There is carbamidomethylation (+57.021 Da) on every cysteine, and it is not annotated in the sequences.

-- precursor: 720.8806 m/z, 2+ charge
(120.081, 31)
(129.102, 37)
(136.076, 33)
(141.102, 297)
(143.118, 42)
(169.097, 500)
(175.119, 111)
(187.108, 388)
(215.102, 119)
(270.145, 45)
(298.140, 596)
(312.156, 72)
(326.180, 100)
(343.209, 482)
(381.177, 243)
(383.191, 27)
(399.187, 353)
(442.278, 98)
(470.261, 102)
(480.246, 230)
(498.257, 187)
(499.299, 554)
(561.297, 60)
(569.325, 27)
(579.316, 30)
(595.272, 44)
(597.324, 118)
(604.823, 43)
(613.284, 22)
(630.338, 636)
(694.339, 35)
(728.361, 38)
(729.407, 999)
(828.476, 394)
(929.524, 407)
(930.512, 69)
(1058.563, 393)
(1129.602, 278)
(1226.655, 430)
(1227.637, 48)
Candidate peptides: {"DVPAETVVMGVPAR": "firm"}
Modified residues: none
Formula: C62H105N17O20S
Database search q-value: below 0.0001
Protein's organism: Nitrososphaera viennensis
Order not fixed by the main ion series: D1-V2, P12-A13
Ions assigned:
y(1)+ 175.119
y(3)+ 343.209
y(4)+ 442.278
y(5)+ 499.299
y(6)+ 630.338
y(7)+ 729.407
y(8)+ 828.476
y(9)+ 929.524
y(10)+ 1058.563
y(11)+ 1129.602
y(12)+ 1226.655
b(2)+ 215.102
b(3)+ 312.156
b(4)+ 383.191
b(6)+ 613.284
y(3)-NH3+ 326.180
y(12)-H2O++ 604.823
b(6)-H2O+ 595.272
b(7)-H2O+ 694.339
a(2)+ 187.108
internal-PA-CO 141.102
internal-PA 169.097
internal-PAE 298.140
internal-PAET 399.187
internal-PAETV 498.257
internal-PAETVV 597.324

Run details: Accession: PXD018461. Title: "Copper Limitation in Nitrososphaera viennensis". This sample is of Nitrososphaera viennensis EN76 origin. Recorded for this sample: strain: EN76; material: cells; treatment: copper limitation (TETA chelator); time: 13 days; extract: TRIzol protein extract. Cleaved with trypsin. The measurements were made on Q Exactive Plus. Fragments with a clear isotope pattern were recalculated as singly charged ions.